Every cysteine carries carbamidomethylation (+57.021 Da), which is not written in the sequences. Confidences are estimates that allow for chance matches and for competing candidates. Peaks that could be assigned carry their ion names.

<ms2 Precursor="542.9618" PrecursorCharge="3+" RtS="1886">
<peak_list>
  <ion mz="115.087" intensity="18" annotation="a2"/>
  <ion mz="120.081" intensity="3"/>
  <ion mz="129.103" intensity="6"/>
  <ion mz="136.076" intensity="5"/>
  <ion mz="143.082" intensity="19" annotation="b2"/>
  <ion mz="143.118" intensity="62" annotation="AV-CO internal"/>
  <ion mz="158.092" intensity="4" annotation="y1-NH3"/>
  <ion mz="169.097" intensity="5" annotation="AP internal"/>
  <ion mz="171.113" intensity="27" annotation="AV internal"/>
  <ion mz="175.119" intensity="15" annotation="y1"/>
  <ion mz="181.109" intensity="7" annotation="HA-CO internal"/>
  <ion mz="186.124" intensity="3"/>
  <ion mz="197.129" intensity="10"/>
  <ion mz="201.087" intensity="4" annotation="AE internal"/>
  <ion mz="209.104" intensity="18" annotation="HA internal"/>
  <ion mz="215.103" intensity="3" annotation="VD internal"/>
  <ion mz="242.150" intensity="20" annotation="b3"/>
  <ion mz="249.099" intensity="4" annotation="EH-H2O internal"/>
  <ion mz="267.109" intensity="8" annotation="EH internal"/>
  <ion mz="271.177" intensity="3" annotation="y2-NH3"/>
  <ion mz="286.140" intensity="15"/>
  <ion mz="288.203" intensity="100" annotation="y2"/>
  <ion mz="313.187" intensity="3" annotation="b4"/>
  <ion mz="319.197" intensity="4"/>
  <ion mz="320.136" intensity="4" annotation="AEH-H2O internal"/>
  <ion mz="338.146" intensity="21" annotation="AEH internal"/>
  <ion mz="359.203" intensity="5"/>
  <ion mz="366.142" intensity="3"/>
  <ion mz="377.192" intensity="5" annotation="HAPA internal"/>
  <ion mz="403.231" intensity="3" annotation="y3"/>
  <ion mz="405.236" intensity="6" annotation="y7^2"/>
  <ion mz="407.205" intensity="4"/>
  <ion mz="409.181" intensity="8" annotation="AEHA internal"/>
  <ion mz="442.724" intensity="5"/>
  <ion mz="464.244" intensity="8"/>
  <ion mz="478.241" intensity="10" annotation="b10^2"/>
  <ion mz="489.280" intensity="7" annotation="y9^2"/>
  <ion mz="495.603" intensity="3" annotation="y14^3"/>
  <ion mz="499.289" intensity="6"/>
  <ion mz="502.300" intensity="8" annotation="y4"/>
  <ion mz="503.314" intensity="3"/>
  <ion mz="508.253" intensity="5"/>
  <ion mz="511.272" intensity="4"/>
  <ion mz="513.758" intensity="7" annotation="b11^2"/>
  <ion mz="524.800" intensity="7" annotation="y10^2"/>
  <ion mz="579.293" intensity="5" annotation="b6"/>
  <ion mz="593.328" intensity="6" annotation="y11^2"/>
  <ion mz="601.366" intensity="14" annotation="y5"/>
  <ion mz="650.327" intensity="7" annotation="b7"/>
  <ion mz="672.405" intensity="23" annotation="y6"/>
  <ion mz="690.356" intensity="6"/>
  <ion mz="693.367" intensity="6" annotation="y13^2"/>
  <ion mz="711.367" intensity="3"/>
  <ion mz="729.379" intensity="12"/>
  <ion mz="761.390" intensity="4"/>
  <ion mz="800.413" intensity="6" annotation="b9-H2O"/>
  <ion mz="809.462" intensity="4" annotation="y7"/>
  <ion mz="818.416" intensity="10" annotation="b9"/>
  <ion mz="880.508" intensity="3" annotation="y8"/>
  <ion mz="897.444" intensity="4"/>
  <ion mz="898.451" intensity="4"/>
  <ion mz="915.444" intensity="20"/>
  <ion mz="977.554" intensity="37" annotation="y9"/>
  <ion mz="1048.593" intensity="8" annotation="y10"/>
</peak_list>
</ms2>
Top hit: AAVAEHAPAHAVVDLR
Certainty: 99%
Elemental formula: C71H115N23O21
Calculated monoisotopic mass: 1625.8638 Da
Precursor mass error: -0.1 ppm
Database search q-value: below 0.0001
From protein: Photosynthetic apparatus regulatory protein RegA (Pden_2781, A1B5S1)
Organism: Paracoccus denitrificans
Precursor neutral mass: 1625.864 Da

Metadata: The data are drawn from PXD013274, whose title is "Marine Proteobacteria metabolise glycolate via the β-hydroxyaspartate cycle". Sample from Paracoccus denitrificans PD1222. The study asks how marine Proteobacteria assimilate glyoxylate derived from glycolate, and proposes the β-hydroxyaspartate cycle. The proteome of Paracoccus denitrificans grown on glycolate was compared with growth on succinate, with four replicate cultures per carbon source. Recorded for this sample: strain: PD1222; material: cells; time: mid-exponential phase; extract: SDS lysate, tryptic peptides (SP3). Peptides were generated by digestion with trypsin. Instrument = Q Exactive.